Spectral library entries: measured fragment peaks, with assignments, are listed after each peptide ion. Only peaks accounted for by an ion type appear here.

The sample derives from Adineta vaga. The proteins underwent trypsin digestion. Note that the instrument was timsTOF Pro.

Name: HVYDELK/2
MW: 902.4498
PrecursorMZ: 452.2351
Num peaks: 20
209.141 128 a2
260.194 32 y2
279.098 191 int YD
371.226 148 y3-H2O
378.166 137 int VYD
382.186 135 b3-H2O
389.239 173 y3
400.193 222 b3
408.143 215 int YDE
443.234 51 prec-H2O 2+
504.271 56 y4
507.210 181 int VYDE
515.228 999 b4
521.227 56 int YDEL
616.276 495 a5
644.269 952 b5
667.331 639 y5
729.356 126 a6
757.357 30 b6
766.401 280 y6
Probability correct: 99%

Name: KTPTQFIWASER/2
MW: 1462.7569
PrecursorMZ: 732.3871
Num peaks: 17
391.199 16 y3
462.234 28 y4
474.239 37 int PTQF
587.320 37 int PTQFI
648.312 133 y5
659.328 29 y11-H2O 2+
668.335 69 y11 2+
761.394 78 y6
816.465 21 b7
908.460 138 y7
1036.528 50 y8
1137.578 14 y9
1216.626 27 y10-H2O
1234.623 242 y10
1235.631 76 y10 13C
1335.668 101 y11
1463.767 999 prec
Probability correct: 99%

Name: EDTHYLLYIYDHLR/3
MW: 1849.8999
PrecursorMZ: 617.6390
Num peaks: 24
425.262 129 y3
455.191 51 a4
465.172 64 b4-H2O
483.182 51 b4
490.257 71 y7 2+
515.265 53 int THYL
540.288 301 y4
574.631 28 y13 3+
628.236 49 b5-H2O
646.248 136 b5
703.354 999 y5
759.331 404 b6
816.439 334 y6
844.419 65 a7
854.403 148 b7-H2O
872.414 465 b7
979.501 148 y7
1007.482 35 a8
1017.462 129 b8-H2O
1035.479 273 b8
1148.563 49 b9
1368.742 66 y10
1606.839 88 y12
1850.916 425 prec
Probability correct: 99%

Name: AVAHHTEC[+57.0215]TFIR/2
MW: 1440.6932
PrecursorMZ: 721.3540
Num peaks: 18
351.214 27 a4
379.210 41 b4
488.273 29 a5
516.269 35 b5
523.247 11 y8-H2O 2+
536.322 12 y4
591.779 15 y9-H2O 2+
617.318 15 b6
696.348 19 y5
825.395 34 y6
926.441 109 y7
1045.481 10 y8-H2O
1063.500 186 y8
1200.561 127 y9
1253.592 15 y10-H2O
1271.596 116 y10
1370.669 21 y11
1441.703 999 prec
Probability correct: 99%